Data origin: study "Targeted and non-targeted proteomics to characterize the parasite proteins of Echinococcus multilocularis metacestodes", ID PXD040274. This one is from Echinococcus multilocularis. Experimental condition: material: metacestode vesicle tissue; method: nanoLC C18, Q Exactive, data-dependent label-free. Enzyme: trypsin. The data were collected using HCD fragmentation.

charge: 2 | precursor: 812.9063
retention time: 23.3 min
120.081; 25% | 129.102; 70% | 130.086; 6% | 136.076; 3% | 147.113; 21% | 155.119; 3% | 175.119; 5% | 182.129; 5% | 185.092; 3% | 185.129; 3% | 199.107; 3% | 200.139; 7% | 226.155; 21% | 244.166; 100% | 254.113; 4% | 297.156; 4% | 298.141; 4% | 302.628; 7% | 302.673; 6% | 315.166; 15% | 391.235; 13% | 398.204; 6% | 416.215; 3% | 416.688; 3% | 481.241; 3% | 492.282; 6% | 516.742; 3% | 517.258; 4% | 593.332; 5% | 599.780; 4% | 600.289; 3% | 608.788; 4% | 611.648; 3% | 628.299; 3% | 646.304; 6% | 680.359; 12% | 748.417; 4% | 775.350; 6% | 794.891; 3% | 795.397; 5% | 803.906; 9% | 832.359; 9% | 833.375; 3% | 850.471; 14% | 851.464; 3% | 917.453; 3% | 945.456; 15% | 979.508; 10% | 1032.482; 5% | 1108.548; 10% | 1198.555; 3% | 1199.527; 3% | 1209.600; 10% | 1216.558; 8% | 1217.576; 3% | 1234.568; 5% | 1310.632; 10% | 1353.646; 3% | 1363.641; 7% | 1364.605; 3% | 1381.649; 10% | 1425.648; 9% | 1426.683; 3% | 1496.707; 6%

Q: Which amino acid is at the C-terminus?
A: K = lysine.

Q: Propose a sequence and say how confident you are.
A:
  KADTTEEGISTTFPK (confident, 99%)

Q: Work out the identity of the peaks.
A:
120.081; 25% imm F | 129.102; 70% y1-H2O+ | 130.086; 6% y1-NH3+ | 136.076; 3% ? | 147.113; 21% y1+ | 155.119; 3% ? | 175.119; 5% ? | 182.129; 5% b2-H2O+ | 185.092; 3% ? | 185.129; 3% ? | 199.107; 3% ? | 200.139; 7% b2+ | 226.155; 21% y2-H2O+ | 244.166; 100% y2+ | 254.113; 4% ? | 297.156; 4% b3-H2O+ | 298.141; 4% b3-NH3+ | 302.628; 7% ? | 302.673; 6% ? | 315.166; 15% b3+ | 391.235; 13% y3+ | 398.204; 6% b4-H2O+ | 416.215; 3% b4+ | 416.688; 3% b8++ | 481.241; 3% ? | 492.282; 6% y4+ | 516.742; 3% b10++ | 517.258; 4% b5+ | 593.332; 5% y5+ | 599.780; 4% ? | 600.289; 3% ? | 608.788; 4% b12-H2O++ | 611.648; 3% ? | 628.299; 3% b6-H2O+ | 646.304; 6% b6+ | 680.359; 12% y6+ | 748.417; 4% ? | 775.350; 6% b7+ | 794.891; 3% ? | 795.397; 5% ? | 803.906; 9% parent-H2O++ | 832.359; 9% b8+ | 833.375; 3% ? | 850.471; 14% y8+ | 851.464; 3% ? | 917.453; 3% a9+ | 945.456; 15% b9+ | 979.508; 10% y9+ | 1032.482; 5% b10+ | 1108.548; 10% y10+ | 1198.555; 3% ? | 1199.527; 3% ? | 1209.600; 10% y11+ | 1216.558; 8% b12-H2O+ | 1217.576; 3% ? | 1234.568; 5% b12+ | 1310.632; 10% y12+ | 1353.646; 3% a13+ | 1363.641; 7% b13-H2O+ | 1364.605; 3% b13-NH3+ | 1381.649; 10% b13+ | 1425.648; 9% ? | 1426.683; 3% ? | 1496.707; 6% y14+

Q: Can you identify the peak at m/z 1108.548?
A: For m/z 1108.548, the assignment is y10+: the last 10 residues (EEGISTTFPK), charge 1+.

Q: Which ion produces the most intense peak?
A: m/z 244.166 is labelled y2+, which refers to the last 2 residues (PK), charge 1+.

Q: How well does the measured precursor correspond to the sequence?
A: Calculation gives m/z 812.9069, hence an error of -0.7 ppm.